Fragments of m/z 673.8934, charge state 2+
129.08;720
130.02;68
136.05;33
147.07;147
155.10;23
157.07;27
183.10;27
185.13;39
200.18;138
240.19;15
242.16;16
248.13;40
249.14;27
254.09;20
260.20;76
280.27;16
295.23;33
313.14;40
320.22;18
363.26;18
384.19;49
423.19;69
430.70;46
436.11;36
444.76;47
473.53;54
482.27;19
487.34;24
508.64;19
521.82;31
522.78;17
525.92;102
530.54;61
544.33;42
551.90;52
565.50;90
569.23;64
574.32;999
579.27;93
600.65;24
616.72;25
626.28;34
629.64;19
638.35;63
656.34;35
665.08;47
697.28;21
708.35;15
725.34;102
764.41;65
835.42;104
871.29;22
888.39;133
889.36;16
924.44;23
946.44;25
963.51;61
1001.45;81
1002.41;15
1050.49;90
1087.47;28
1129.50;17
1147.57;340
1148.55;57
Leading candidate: AKPSQAK(+57.02)GVYIK 75%
Fragment annotation:
y(1): 147.07
y(2): 260.20
y(3): 423.19
y(5): 579.27
y(6): 764.41
y(7): 835.42
y(8): 963.51
y(9): 1050.49
y(9)²⁺: 525.92
y(10): 1147.57
y(10)²⁺: 574.32
y(11)²⁺: 638.35
b(2): 200.18
b(4): 384.19
b(9): 924.44
b(10): 1087.47
y(1)-H2O: 129.08
y(2)-H2O: 242.16
y(8)-NH3: 946.44
y(10)-H2O²⁺: 565.50
b(2)-NH3: 183.10
immonium Y: 136.05
y(10) iso1: 1148.55

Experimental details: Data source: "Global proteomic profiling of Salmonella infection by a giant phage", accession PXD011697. The material is from Salmonella phage SPN3US. The sample: material: cells; medium: M9CA medium with glucose. The protease here was trypsin. Mass spectrometer: Orbitrap Fusion Lumos. MS2 resolution: low (0.5 m/z tolerance).